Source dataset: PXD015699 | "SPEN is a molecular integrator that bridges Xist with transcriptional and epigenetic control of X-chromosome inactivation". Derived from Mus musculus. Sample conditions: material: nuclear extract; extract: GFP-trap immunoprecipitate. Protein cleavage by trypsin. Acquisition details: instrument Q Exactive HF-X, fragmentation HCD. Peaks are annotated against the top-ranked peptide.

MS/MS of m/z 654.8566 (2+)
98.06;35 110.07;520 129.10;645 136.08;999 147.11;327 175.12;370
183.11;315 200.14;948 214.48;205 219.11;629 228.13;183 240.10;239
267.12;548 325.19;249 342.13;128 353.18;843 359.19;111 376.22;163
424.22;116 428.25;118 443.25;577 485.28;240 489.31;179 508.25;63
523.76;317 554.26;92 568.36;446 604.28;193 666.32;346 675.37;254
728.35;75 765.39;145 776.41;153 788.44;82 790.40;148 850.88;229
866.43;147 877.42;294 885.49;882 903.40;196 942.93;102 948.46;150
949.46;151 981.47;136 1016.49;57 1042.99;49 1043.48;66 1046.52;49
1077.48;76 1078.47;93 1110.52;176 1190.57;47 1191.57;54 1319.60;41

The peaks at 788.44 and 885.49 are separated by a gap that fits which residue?
Spacing 97.05 -> proline (P), residue mass 97.05.

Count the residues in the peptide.
Its length is 12 residues.

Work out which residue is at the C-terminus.
R, that is, arginine.

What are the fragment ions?
175.12 is y1 +R; 568.36 is y5; 788.44 is y7 +GY; 885.49 is y8 +P; 443.25 is y8++; 240.10 is b2 +(pyro)-QQ; 353.18 is b3 +L; 424.22 is b4 +A; 325.19 is a3; 136.08 is imm. Y

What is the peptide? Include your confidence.
(pyro)-QQLAPGYPKAPR, very high
Likely also present: YMLTHQELASDGEIQTK [z=3] - 147.11 is y1; 376.22 is y3; 489.31 is y4; 675.37 is y6; 790.40 is y7; 903.40 is b7; 948.46 is y9; 1016.49 is b8